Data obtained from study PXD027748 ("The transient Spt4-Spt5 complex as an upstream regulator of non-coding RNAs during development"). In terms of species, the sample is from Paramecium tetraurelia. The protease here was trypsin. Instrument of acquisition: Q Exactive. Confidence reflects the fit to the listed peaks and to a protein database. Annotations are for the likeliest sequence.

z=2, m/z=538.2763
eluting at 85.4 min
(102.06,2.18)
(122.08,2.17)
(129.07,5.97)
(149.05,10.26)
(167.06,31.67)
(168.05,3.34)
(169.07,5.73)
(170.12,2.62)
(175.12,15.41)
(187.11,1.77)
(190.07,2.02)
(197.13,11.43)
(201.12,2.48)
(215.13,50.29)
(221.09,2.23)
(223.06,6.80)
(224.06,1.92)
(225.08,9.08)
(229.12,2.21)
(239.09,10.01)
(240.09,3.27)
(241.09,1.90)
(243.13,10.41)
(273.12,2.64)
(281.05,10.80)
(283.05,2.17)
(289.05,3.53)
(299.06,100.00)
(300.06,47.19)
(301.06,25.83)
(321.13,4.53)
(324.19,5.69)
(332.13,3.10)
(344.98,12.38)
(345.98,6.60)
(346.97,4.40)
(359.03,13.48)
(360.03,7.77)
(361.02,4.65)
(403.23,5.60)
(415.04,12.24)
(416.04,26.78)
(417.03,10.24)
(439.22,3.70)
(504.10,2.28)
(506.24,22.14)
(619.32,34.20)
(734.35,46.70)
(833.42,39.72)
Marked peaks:
- y1 +R, 175.12
- y3 +LD, 403.23
- y4 +C, 506.24
- y5 +L, 619.32
- y6 +D, 734.35
- y7 +V, 833.42
- b2 +EI, 243.13
- y2-NH3, 273.12
- b3-H2O, 324.19
- b4-H2O, 439.22
- a1, 102.06
- internal-DLC, 332.13
Ranked matches:
1. EIVDLCLDR (0.99)
PTMs: none
Theoretical neutral mass: 1074.5379 Da
Error: +0.1 ppm
Explained intensity: 29%
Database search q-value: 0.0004